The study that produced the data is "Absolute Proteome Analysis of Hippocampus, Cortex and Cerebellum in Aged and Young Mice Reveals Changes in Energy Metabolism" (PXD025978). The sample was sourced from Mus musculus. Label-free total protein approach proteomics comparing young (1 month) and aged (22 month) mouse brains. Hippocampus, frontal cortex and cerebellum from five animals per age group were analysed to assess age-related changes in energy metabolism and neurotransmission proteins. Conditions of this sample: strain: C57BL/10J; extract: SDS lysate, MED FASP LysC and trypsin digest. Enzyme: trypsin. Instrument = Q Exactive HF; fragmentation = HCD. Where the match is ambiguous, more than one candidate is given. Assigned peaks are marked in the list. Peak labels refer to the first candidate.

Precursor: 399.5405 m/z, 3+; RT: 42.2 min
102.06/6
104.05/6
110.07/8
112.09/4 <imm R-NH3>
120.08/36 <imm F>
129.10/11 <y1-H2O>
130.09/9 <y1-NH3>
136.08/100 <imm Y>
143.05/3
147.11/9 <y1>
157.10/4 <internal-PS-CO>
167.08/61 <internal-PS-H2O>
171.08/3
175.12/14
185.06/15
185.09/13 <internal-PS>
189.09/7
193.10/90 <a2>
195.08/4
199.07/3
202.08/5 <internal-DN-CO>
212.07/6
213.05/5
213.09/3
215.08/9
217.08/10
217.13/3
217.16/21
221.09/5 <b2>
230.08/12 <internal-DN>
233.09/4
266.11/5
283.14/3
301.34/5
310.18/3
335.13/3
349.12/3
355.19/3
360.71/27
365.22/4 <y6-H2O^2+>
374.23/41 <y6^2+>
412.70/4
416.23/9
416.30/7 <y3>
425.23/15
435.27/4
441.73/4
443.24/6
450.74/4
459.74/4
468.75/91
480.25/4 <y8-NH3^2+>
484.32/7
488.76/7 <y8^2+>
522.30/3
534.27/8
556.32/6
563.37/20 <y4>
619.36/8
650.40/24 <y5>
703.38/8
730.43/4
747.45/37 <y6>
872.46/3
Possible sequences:
1. GYDNPSFLRK	near certain
Modifications: none; Elemental formula: C54H81N15O16; Error: +0.9 ppm; Backbone bonds with an ion: 6 of 9; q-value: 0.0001; Protein match: Palmitoyltransferase ZDHHC17 (Zdhhc17, Q80TN5); Residues: 285-294; Protein's organism: Mus musculus; Observed mass: 1195.600 Da; Order not fixed by the main ion series: G1-Y2, D3-N4, L8-R9